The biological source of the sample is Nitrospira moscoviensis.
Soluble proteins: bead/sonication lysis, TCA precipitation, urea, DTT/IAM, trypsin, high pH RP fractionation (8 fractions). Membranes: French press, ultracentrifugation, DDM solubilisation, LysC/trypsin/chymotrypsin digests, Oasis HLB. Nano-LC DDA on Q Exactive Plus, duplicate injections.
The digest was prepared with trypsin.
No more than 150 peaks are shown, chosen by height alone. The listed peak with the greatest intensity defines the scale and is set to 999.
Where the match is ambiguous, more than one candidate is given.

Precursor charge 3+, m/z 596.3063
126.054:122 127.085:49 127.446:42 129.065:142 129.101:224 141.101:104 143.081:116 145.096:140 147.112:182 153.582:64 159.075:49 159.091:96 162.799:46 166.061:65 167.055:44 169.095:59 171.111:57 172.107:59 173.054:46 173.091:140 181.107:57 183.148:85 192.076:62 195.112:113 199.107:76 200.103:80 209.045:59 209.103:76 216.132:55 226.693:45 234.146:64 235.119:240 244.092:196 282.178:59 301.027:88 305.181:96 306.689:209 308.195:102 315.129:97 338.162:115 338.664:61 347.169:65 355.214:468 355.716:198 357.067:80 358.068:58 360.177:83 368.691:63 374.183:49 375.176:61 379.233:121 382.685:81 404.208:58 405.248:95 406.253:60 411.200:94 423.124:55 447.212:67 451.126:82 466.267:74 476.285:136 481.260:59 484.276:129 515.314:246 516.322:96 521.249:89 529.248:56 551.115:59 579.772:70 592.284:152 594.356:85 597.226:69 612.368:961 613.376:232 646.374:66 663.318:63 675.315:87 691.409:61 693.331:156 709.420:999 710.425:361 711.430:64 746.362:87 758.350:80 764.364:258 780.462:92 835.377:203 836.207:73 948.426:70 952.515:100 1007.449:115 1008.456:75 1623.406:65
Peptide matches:
1. ATPHSAQAAGDAPPPIASK [99%]
Mods: none; Monoisotopic mass: 1785.9010 Da; Precursor error: -2.2 ppm; Intensity explained: 74%; Protein's organism: Nitrospira moscoviensis; Termini: one end was not made by the enzyme
Peaks accounted for:
129.065,internal-AG
129.101,y1-H2O
141.101,internal-AP-CO
143.081,internal-AA
145.096,a2
147.112,y1
159.075,internal-SA
169.095,internal-AP
171.111,internal-TP-CO
172.107,internal-AQ-CO
173.054,internal-GD
173.091,b2
195.112,internal-PP
199.107,internal-TP
200.103,internal-AQ
216.132,y2-H2O
234.146,y2
235.119,internal-PH
244.092,internal-AGD
282.178,internal-PIA
305.181,y3
306.689,y6 2+
308.195,internal-PPI
315.129,internal-AAGD
338.162,b7-H2O 2+
338.664,b7-H2O 2+ isotope
347.169,b7 2+
355.214,y7 2+
355.716,y7 2+ isotope
379.233,internal-PPIA
382.685,b8 2+
405.248,internal-PPPI
466.267,internal-PPIAS
476.285,internal-PPPIA
515.314,y5
516.322,y5 isotope
592.284,internal-PHSAQA
594.356,y6-H2O
612.368,y6
613.376,y6 isotope
675.315,b7-H2O
691.409,y7-H2O
693.331,b7
709.420,y7
710.425,y7 isotope
711.430,y7 2nd isotope
746.362,b8-H2O
764.364,b8
780.462,y8
952.515,y10
1007.449,b11
1008.456,b11 isotope